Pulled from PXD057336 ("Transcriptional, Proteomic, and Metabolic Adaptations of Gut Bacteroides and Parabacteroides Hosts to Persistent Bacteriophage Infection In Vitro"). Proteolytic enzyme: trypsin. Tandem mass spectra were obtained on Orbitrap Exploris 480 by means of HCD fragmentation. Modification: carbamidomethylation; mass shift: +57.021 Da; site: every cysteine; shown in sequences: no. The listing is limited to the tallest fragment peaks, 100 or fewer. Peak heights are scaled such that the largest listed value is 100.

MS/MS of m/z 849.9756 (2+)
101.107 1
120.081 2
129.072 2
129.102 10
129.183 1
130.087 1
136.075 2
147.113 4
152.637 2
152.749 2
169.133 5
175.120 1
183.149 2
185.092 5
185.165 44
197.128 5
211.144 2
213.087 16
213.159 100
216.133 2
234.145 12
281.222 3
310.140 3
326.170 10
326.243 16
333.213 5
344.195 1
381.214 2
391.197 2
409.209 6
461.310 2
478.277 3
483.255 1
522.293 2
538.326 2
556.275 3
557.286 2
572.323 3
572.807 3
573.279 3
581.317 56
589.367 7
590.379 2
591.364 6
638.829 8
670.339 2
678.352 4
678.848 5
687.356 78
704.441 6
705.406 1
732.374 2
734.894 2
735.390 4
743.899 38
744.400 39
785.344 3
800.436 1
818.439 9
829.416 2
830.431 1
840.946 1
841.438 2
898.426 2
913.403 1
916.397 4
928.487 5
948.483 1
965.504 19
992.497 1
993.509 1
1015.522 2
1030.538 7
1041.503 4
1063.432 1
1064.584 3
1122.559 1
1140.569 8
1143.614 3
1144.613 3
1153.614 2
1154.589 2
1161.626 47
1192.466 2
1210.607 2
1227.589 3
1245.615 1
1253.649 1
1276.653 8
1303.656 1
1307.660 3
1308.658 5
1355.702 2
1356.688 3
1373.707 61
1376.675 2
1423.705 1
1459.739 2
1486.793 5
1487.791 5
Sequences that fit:
  VILPDPVFNDQKVSK - 99%
Modified residues: none
Mass error: +0.8 ppm
Measured neutral mass: 1697.937 Da
Peak annotations: 213.159: b_2; 687.356: y_12++; 1373.707: y_12; 581.317: y_10++; 1161.626: y_10; 185.165: a_2; 744.400: y_13++ isotope; 743.899: y_13++; 965.504: y_8; 213.087: int. PD; 326.243: b_3; 234.145: y_2; 129.102: y_1-H2O; 326.170: int. LPD; 818.439: y_7; 1276.653: y_11; 638.829: y_11++; 589.367: y_5; 409.209: int. PDPV; 1487.791: y_13 isotope; 1486.793: y_13; 678.848: y_12-NH3++; 197.128: int. PV; 333.213: y_3; 169.133: int. PV-CO; 185.092: int. PD-CO; 147.113: y_1; 678.352: y_12-H2O++; 735.390: y_13-NH3++; 572.807: y_10-NH3++; 1356.688: y_12-NH3; 310.140: int. PDP; 1144.613: y_10-H2O isotope; 556.275: int. PDPVF; 1143.614: y_10-H2O; 461.310: y_4; 734.894: y_13-H2O++; 1355.702: y_12-H2O; 183.149: int. LP-CO; 120.081: F immonium; 211.144: int. LP; 538.326: b_5; 216.133: y_2-H2O; 130.087: y_1-NH3; 800.436: y_14++; 948.483: y_8-NH3; 483.255: y_8++; 344.195: int. PVF; 101.107: K immonium